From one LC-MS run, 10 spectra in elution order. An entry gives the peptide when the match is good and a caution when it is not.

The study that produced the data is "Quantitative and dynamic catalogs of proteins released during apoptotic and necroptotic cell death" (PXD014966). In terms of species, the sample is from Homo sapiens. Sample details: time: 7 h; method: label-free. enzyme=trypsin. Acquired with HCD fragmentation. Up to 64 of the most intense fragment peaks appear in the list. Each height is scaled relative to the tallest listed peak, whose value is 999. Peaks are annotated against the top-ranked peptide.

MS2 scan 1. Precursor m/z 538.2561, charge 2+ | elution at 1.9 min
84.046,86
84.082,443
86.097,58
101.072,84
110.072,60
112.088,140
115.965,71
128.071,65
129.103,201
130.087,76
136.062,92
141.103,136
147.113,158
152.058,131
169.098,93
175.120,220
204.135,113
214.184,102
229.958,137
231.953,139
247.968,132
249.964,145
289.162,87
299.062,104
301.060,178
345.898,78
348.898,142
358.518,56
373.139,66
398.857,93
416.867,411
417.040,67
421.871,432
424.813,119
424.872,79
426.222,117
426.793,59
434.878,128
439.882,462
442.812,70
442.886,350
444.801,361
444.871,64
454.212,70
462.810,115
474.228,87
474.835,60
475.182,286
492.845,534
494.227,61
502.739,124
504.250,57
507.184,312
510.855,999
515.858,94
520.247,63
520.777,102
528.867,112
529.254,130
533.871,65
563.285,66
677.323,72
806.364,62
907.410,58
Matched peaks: 175.120: y1 +R, 289.162: y2 +N, 426.222: y3 +H, 563.285: y4 +H, 677.323: y5 +N, 806.364: y6 +E, 907.410: y7 +T, 454.212: y7++, 502.739: y8++ +P, 169.098: b2 +AP, 494.227: y8-NH3++, 141.103: a2, 529.254: precursor-H2O++, 84.046: Imm-E-H2O, 110.072: Imm-H, 112.088: Imm-R-NH3
Top candidate: APTENHHNR
Reliability: fairly high
Intensity explained: 16%
Bonds covered: 8 of 8
Organism: Homo sapiens
Order taken from the database: none

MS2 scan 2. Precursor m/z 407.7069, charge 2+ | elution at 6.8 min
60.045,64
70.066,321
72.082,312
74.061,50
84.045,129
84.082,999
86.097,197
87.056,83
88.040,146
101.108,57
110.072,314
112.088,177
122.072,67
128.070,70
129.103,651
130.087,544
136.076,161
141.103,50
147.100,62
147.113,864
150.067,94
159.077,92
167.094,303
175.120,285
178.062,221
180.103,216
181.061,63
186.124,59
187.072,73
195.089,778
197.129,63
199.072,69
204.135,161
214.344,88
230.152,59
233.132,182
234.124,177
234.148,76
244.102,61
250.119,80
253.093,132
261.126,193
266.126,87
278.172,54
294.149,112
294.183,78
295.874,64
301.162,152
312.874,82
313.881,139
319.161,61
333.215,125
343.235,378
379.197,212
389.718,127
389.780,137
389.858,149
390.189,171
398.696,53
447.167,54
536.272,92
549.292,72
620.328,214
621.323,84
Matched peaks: 147.113: y1 +K, 333.215: y3 +SV, 549.292: y5 +TD, 620.328: y6 +A, 379.197: y7++ +H, 195.089: b2 +GH, 266.126: b3 +A, 129.103: y1-H2O, 130.087: y1-NH3, 167.094: a2, 60.045: Imm-S, 72.082: Imm-V, 74.061: Imm-T, 84.082: Imm-K-NH3, 88.040: Imm-D, 101.108: Imm-K, 110.072: Imm-H
Top candidate: GHATDSVK
Reliability: high
Intensity explained: 50%
Bonds covered: 5 of 7
Organism: Homo sapiens
Order taken from the database: T4-D5, S6-V7

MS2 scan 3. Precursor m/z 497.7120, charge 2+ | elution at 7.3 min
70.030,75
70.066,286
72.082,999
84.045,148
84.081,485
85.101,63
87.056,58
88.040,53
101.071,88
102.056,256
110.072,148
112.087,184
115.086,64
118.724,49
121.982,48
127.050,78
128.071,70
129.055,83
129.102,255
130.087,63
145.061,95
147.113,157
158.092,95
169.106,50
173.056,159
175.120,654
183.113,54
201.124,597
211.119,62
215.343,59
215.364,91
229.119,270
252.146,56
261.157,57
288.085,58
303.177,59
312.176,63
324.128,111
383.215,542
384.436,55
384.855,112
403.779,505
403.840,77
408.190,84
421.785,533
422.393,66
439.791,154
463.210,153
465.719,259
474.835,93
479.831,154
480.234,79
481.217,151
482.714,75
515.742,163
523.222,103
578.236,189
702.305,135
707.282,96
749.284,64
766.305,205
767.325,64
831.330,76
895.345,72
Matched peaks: 147.113: y1 +K, 261.157: y2 +N, 408.190: y3 +M(+15.99), 523.222: y4 +D, 766.305: y6 +NE, 895.345: y7 +E, 229.119: b2 +VE, 129.102: y1-H2O, 130.087: y1-NH3, 702.305: y6-CH4SO, 749.284: y6-NH3, 201.124: a2, 72.082: Imm-V, 84.045: Imm-E-H2O, 84.081: Imm-K-NH3, 87.056: Imm-N, 88.040: Imm-D, 102.056: Imm-E
Top candidate: VENEDM(+15.99)NK
Reliability: high
Intensity explained: 38%
Bonds covered: 6 of 7
Organism: Homo sapiens
Order taken from the database: N3-E4

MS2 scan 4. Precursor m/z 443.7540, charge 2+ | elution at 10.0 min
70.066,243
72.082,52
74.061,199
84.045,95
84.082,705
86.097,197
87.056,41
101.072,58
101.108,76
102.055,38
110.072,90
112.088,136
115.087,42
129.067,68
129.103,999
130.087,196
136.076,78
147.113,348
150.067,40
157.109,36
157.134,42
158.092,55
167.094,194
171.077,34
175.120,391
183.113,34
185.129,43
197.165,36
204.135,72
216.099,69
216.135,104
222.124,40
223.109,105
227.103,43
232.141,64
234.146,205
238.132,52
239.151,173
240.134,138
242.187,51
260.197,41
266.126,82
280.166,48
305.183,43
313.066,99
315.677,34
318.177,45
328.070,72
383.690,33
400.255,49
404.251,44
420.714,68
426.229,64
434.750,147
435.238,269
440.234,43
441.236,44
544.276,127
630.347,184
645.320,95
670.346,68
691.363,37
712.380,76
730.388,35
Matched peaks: 147.113: y1 +K, 318.177: y3 +GN, 544.276: y5 +PE, 645.320: y6 +T, 242.187: b2 +KL, 129.103: y1-H2O, 130.087: y1-NH3, 101.108: a1, 434.750: precursor-H2O++, 435.238: precursor-NH3++, 441.236: internal-LTPE, 70.066: Imm-P, 74.061: Imm-T, 84.045: Imm-E-H2O, 84.082: Imm-K-NH3, 86.097: Imm-L/I, 87.056: Imm-N, 102.055: Imm-E
Top candidate: KLTPEGNK
Reliability: medium
Alternatives: QKPESLGK (very low)
Another sequence also explains some of the peaks.

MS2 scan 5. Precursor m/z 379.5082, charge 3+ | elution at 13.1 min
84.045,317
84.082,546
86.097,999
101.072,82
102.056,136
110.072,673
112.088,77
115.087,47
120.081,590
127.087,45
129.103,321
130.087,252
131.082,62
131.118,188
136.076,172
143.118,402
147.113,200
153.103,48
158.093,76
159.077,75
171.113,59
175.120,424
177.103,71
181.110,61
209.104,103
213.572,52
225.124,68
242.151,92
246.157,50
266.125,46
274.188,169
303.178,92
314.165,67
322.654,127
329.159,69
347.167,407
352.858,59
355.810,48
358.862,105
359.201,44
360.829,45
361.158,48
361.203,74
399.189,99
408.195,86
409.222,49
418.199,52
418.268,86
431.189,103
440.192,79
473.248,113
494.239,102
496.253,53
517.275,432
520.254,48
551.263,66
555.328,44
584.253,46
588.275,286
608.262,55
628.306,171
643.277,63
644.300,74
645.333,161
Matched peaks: 175.120: y1 +R, 347.167: y3 +GD, 494.239: y4 +F, 551.263: y5 +G, 643.277: b6, 158.093: y1-NH3, 329.159: y3-H2O, 102.056: a1, 84.045: Imm-E-H2O, 101.072: Imm-Q, 112.088: Imm-R-NH3, 120.081: Imm-F
Top candidate: ERDQGGFGDR
Reliability: fairly high
Intensity explained: 24%
Bonds covered: 4 of 9
Organism: Homo sapiens
Order taken from the database: E1-G5, G8-D9

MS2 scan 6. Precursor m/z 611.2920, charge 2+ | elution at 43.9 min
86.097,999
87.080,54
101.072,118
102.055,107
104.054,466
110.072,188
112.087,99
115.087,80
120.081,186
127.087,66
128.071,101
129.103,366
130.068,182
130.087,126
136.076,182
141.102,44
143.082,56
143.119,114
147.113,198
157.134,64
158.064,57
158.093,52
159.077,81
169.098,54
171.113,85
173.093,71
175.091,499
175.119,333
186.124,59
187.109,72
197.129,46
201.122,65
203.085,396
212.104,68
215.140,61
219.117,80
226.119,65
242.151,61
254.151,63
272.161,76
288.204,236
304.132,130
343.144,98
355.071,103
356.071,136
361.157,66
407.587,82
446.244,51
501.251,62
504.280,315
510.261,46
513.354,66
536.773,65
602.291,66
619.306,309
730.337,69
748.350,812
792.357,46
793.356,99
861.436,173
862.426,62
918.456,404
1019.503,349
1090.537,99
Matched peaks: 175.119: y1 +R, 288.204: y2 +L, 504.280: y4 +SE, 619.306: y5 +D, 748.350: y6 +E, 861.436: y7 +I, 918.456: y8 +G, 1019.503: y9 +T, 510.261: y9++, 1090.537: y10 +A, 203.085: b2 +MA, 304.132: b3 +T, 361.157: b4 +G, 158.093: y1-NH3, 730.337: y6-H2O, 501.251: y9-H2O++, 536.773: y10-H2O++, 343.144: b4-H2O, 175.091: a2, 602.291: precursor-H2O++, 143.119: internal-GI-CO, 159.077: internal-TG, 171.113: internal-GI, 173.093: internal-AT, 254.151: internal-TGI-H2O, 272.161: internal-TGI, 86.097: Imm-L/I, 102.055: Imm-E, 104.054: Imm-M, 112.087: Imm-R-NH3
Top candidate: MATGIEDSELR
Reliability: high
Intensity explained: 67%
Bonds covered: 9 of 10
Organism: Homo sapiens
Order taken from the database: S8-E9

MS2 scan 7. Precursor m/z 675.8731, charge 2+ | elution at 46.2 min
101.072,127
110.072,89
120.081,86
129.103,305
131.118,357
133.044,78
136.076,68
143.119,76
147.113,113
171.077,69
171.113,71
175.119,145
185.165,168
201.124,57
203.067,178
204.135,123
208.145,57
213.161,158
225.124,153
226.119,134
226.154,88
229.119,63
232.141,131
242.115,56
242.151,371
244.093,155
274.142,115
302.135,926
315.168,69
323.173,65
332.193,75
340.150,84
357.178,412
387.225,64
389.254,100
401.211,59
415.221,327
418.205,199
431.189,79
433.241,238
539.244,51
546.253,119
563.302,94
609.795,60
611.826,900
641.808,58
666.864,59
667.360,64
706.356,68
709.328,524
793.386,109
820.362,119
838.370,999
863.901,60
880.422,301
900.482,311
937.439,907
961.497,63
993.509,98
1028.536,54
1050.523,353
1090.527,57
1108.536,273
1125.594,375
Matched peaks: 175.119: y1 +R, 389.254: y3 +LT, 900.482: y8, 1028.536: y9 +Q, 1125.594: y10 +P, 563.302: y10++, 611.826: y11++ +P, 226.154: b2 +KP, 208.145: b2-H2O, 666.864: precursor-H2O++, 667.360: precursor-NH3++, 101.072: Imm-Q
Top candidate: KPPQPELGDLTR
Reliability: high
Intensity explained: 19%
Bonds covered: 6 of 11
Organism: Homo sapiens
Order taken from the database: P5-D9, L10-T11
Likely interfering peptide: SDVLVEYQGEGR, charge 2, m/z 676.33; its peaks: 203.067: b2, 232.141: y2, 302.135: b3, 415.221: b4, 418.205: y4, 709.328: y6, 838.370: y7, 937.439: y8, 1050.523: y9

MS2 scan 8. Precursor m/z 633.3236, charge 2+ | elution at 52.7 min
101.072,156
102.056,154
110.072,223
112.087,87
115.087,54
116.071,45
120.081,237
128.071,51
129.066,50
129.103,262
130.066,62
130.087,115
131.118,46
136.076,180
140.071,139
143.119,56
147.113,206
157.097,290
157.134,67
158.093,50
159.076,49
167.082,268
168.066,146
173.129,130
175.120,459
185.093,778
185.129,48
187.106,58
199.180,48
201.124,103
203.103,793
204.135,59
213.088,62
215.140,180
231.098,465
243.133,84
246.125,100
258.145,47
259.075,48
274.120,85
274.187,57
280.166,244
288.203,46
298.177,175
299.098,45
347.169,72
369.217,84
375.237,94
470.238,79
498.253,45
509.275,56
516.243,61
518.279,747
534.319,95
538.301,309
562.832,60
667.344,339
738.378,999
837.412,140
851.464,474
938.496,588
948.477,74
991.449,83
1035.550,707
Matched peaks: 175.120: y1 +R, 274.187: y2 +V, 375.237: y3 +T, 538.301: y4 +Y, 667.344: y5 +E, 738.378: y6 +A, 851.464: y7 +I, 938.496: y8 +S, 1035.550: y9 +P, 518.279: y9++, 231.098: b2 +TE, 158.093: y1-NH3, 509.275: y9-H2O++, 213.088: b2-H2O, 203.103: a2, 157.097: internal-PS-CO, 157.134: internal-IA-CO, 167.082: internal-PS-H2O, 173.129: internal-SI-CO, 185.093: internal-PS, 185.129: internal-IA, 201.124: internal-SI, 280.166: internal-PSI-H2O, 298.177: internal-PSI, 369.217: internal-PSIA, 102.056: Imm-E, 112.087: Imm-R-NH3, 136.076: Imm-Y
Top candidate: TEPSIAEYTVR
Reliability: high
Intensity explained: 72%
Bonds covered: 9 of 10
Organism: Homo sapiens
Order taken from the database: T1-E2

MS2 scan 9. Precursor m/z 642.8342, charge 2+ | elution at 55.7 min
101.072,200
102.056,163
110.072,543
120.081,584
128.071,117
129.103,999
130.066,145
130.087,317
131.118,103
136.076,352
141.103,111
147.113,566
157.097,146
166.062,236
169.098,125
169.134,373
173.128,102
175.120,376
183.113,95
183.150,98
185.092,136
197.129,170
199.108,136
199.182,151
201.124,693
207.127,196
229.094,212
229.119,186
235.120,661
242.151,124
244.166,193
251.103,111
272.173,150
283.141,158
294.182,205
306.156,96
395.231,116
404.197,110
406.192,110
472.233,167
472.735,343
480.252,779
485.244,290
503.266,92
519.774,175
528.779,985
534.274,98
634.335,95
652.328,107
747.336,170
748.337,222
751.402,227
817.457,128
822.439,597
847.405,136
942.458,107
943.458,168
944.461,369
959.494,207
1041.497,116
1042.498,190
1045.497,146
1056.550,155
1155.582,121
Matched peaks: 147.113: y1 +K, 294.182: y2 +F, 395.231: y3 +T, 652.328: y5 +QE, 751.402: y6 +V, 822.439: y7 +A, 959.494: y8 +H, 480.252: y8++, 1056.550: y9 +P, 528.779: y9++, 229.119: b2 +DL, 534.274: b5 +PHA, 129.103: y1-H2O, 130.087: y1-NH3, 519.774: y9-H2O++, 201.124: a2, 207.127: internal-PH-CO, 235.120: internal-PH, 306.156: internal-PHA, 101.072: Imm-Q, 102.056: Imm-E, 110.072: Imm-H, 120.081: Imm-F
Top candidate: DLPHAVQETFK
Reliability: high
Intensity explained: 56%
Bonds covered: 8 of 10
Organism: Homo sapiens
Order taken from the database: D1-L2, Q7-E8

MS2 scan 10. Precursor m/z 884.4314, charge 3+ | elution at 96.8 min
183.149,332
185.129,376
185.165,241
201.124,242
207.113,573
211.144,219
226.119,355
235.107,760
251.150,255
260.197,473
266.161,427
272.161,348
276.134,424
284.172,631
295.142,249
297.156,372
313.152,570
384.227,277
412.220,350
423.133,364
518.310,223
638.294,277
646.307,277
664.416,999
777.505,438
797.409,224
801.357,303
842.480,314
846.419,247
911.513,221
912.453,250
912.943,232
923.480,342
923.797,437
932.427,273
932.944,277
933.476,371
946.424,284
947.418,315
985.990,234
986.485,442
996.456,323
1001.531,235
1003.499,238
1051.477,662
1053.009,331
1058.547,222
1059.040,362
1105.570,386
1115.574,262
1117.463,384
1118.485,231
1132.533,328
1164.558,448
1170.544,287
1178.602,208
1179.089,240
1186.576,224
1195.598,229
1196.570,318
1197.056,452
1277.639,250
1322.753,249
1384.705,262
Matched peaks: 260.197: y2 +IK, 1001.531: y16++, 1058.547: y17++ +N, 423.133: b3 +DFC(+57.02), 912.453: b15++, 985.990: b16++ +F, 1196.570: b19++ +YEE, 1186.576: y19-NH3++, 235.107: a2, 986.485: b16++ isotope, 1059.040: y17++ isotope
Top candidate: DFC(+57.02)LNHLEEARPLVEFYEEIK
Reliability: fairly high
Intensity explained: 18%
Bonds covered: 6 of 20
Organism: Homo sapiens
Order taken from the database: D1-C3, H6-E15, Y17-E19, I20-K21